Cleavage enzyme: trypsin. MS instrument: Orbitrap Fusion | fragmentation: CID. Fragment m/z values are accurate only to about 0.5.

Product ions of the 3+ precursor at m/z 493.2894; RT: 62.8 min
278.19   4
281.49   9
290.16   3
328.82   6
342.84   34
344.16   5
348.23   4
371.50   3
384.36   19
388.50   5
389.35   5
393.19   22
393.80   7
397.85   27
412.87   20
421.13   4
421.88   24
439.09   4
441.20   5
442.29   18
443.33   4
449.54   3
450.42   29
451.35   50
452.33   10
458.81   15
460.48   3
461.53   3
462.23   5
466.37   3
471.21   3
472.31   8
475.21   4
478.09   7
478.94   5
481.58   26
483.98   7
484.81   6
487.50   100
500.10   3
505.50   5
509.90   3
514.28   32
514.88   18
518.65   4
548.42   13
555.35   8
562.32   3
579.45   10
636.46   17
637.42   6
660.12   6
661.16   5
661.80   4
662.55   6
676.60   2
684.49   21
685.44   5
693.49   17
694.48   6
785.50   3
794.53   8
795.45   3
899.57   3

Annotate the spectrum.
451.35 -> y1 +K[TMTpro] | 579.45 -> y2 +Q | 636.46 -> y3 +G | 693.49 -> y4 +G | 794.53 -> y5 +T | 397.85 -> y5(2+) | 442.29 -> b1 +[TMTpro]-H | 555.35 -> b2 +L | 684.49 -> b3 +E | 342.84 -> b3(2+) | 785.50 -> b4 +T | 393.19 -> b4(2+) | 421.88 -> b5(2+) +G | 899.57 -> b6 +G | 450.42 -> b6(2+) | 514.28 -> b7(2+) +Q | 384.36 -> b4-H2O(2+) | 412.87 -> b5-H2O(2+) | 487.50 -> precursor-H2O(3+) | 443.33 -> b1 13C | 452.33 -> y1 13C | 637.42 -> y3 13C | 685.44 -> b3 13C | 694.48 -> y4 13C | 795.45 -> y5 13C

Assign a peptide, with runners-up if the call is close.
[TMTpro]-HLETGGQK[TMTpro], probability 0.99